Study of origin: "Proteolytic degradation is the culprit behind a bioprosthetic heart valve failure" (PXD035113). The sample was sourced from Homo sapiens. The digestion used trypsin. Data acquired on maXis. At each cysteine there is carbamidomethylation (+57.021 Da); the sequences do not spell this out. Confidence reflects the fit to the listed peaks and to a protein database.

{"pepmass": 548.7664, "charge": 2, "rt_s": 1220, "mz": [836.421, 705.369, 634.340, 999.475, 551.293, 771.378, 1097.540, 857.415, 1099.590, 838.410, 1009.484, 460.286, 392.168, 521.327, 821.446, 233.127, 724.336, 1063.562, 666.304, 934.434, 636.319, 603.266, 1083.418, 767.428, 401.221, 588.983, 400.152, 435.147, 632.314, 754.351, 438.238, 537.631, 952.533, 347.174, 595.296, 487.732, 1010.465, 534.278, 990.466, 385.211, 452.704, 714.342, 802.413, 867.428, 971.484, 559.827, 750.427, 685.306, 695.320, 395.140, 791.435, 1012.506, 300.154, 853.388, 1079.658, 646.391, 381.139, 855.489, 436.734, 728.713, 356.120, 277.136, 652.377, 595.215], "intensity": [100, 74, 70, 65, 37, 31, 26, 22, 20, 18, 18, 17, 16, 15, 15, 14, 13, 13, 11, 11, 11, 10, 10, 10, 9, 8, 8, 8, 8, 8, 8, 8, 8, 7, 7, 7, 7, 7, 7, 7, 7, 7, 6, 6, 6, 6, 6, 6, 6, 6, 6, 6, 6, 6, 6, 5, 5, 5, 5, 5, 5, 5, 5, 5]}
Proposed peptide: PYMASLQMR (prob. 98%)
Protein's organism: Homo sapiens
Stretches of unproven order: S5-R9
Peaks accounted for: [(634.34, "y5"), (705.37, "y6 +A"), (836.42, "y7 +M"), (999.48, "y8 +Y"), (392.17, "b3 +PYM"), (233.13, "a2")]